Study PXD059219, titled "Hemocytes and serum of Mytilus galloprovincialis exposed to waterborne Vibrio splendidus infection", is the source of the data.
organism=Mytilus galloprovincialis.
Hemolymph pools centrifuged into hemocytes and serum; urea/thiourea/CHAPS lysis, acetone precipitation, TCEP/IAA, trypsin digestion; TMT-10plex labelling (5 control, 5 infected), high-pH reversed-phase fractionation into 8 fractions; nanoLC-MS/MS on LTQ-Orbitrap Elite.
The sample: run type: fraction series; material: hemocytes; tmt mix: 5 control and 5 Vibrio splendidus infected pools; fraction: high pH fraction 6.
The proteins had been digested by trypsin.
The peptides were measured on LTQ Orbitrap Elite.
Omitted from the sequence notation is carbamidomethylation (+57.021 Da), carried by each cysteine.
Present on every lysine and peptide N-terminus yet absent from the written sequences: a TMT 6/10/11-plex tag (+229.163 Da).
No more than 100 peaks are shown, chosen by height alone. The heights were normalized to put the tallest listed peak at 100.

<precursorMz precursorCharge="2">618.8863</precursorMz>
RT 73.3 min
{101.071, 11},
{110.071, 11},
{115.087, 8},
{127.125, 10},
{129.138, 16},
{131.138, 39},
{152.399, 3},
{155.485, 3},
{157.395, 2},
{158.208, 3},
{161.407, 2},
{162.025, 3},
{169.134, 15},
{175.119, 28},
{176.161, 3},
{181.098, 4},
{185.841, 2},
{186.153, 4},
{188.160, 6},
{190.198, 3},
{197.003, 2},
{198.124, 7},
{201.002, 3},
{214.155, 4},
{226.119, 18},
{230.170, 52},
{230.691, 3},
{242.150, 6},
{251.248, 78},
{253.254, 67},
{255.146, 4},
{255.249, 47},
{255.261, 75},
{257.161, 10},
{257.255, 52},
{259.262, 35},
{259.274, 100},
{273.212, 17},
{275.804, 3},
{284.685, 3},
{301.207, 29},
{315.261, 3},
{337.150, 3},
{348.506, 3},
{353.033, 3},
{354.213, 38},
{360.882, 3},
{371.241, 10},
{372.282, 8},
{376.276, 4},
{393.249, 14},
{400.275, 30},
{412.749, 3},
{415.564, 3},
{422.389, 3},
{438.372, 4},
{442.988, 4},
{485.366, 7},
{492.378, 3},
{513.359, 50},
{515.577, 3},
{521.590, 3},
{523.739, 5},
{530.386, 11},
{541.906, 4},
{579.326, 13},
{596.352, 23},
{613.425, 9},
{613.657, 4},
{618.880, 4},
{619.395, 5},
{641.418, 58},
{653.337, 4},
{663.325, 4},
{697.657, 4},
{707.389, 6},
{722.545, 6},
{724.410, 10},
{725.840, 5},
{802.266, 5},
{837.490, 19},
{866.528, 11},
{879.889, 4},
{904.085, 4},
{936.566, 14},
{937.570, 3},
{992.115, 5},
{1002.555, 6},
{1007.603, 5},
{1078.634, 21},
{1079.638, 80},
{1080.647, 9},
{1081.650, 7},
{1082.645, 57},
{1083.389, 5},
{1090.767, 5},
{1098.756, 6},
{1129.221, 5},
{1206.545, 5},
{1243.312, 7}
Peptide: AVLQPQPVR
Match probability: 99%
Modified residues: only the fixed ones | Elemental formula: C53[13C]4H98N15[15N]O14 | Intensity explained: 36% | Bonds covered: 6 of 8 | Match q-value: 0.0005 | Organism: Mytilus galloprovincialis | Precursor neutral mass: 1235.758 Da
What each peak is: 101.071 = Imm-Q, 127.125 = reporter ion, 129.138 = reporter ion, 131.138 = reporter ion, 175.119 = y1, 230.170 = tag ion, 257.161 = y2-NH3, 273.212 = a1, 301.207 = b1, 354.213 = y3-NH3, 371.241 = y3, 372.282 = a2, 400.275 = b2, 485.366 = a3, 513.359 = b3, 579.326 = y5-NH3, 596.352 = y5, 613.425 = a4, 618.880 = parent(2+), 641.418 = b4, 707.389 = y6-NH3, 724.410 = y6, 837.490 = y7, 866.528 = b6, 936.566 = y8, 937.570 = y8+i